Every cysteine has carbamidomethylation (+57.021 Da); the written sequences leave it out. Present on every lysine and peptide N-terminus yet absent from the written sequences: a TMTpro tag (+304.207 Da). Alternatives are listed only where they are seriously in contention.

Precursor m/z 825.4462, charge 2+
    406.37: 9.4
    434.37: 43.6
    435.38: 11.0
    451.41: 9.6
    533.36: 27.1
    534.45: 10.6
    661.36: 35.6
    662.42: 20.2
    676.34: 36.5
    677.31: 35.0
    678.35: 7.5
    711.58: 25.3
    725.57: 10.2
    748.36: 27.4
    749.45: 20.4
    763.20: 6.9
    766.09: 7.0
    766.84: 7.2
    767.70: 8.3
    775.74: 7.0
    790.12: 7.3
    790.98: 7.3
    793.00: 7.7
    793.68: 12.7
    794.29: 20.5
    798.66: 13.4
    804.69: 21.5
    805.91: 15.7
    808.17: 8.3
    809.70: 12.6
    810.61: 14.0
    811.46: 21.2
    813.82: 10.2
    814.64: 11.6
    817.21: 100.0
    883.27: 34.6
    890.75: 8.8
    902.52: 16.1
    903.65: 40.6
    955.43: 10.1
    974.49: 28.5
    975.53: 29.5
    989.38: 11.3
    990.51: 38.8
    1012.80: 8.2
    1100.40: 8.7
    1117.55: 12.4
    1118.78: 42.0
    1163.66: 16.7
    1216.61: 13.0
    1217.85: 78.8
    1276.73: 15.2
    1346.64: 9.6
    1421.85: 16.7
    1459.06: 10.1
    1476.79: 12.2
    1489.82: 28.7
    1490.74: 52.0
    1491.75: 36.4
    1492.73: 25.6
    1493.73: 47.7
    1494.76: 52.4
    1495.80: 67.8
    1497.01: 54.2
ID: EVQSPEGMISLR
Assignment confidence: 99%
PTMs: only the fixed ones
Elemental formula: C64[13C]7H121N17[15N]2O23S
Source protein: Nucleolar protein 6 (NOL6, Q9H6R4)
Position in protein: 808-819
Protein's organism: Homo sapiens
Order taken from the database: P5-E6, G7-R12
Fragment matches:
ion	m/z
y6	676.34
y8	902.52
y9	989.38
y10	1117.55
y11	1216.61
b1	434.37
b2	533.36
b3	661.36
b4	748.36
b6	974.49
a1	406.37
b1 M+1	435.38
b2 M+1	534.45
b3 M+1	662.42

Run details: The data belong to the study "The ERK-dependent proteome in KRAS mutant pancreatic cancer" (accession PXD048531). The sample was obtained from Homo sapiens. The sample: material: cultured cells; health: pancreatic ductal adenocarcinoma (KRAS mutant); extract: total peptides (global proteome); multiplexed conditions: SCH772984 1 uM vs vehicle (DMSO), 1 h and 24 h; fraction: 16. Proteolytic enzyme: trypsin. Instrument and fragmentation method: Orbitrap Fusion Lumos, CID. Low-resolution MS/MS; allow 0.5 m/z on fragment masses.